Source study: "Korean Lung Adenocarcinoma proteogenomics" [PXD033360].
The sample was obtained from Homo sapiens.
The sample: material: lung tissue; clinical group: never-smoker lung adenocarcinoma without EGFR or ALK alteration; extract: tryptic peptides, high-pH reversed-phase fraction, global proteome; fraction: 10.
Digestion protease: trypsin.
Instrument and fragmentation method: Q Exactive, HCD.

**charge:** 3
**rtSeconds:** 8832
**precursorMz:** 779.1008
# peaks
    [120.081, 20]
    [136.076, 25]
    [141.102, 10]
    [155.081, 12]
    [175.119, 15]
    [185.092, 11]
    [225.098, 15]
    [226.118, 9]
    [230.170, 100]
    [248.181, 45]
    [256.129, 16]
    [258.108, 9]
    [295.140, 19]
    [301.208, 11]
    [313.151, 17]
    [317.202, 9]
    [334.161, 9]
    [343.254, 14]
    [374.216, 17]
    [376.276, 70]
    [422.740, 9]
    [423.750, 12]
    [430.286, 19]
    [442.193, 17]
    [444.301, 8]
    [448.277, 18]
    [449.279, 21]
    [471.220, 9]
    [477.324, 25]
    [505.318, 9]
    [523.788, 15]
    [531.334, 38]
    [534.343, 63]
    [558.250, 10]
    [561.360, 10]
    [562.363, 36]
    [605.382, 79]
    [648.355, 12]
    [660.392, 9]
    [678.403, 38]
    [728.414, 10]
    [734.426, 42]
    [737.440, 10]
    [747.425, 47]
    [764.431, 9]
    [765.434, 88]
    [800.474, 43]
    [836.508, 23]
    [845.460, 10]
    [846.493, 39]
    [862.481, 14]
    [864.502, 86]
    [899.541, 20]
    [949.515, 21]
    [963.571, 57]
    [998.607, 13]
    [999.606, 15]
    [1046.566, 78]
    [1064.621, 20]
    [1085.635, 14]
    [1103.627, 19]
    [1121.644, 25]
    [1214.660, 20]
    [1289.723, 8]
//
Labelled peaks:
376.276: y1
477.324: y2
534.343: y3
605.382: y4
734.426: y5
862.481: y6
949.515: y7
1046.566: y8
523.788: y8++
1214.660: y10
317.202: b1
430.286: b2
531.334: b3
678.403: b4
765.434: b5
864.502: b6
963.571: b7
1064.621: b8
1121.644: b9
1289.723: b11
845.460: y6-NH3
422.740: y6-H2O++
660.392: b4-H2O
747.425: b5-H2O
846.493: b6-H2O
1103.627: b9-H2O
737.440: a5
836.508: a6
155.081: internal GP
185.092: internal PS
226.118: internal GPA
256.129: internal TGP
258.108: internal QE
295.140: internal PSQ-H2O
313.151: internal PSQ
442.193: internal PSQE
120.081: imm. F
230.170: tag ion
First choice: (tmt)-SLTFSVVTGPAPSQEAGTK(tmt), probability 99%
PTMs: a TMT 6/10/11-plex tag on the N-terminus and a TMT 6/10/11-plex tag on K19
Calculated monoisotopic mass: 2334.2837 Da
Explained intensity: 74%
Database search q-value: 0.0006
Species: Homo sapiens
Observed mass: 2334.281 Da
Peptide ends: one end was not made by the enzyme
Order taken from the database: P10-A11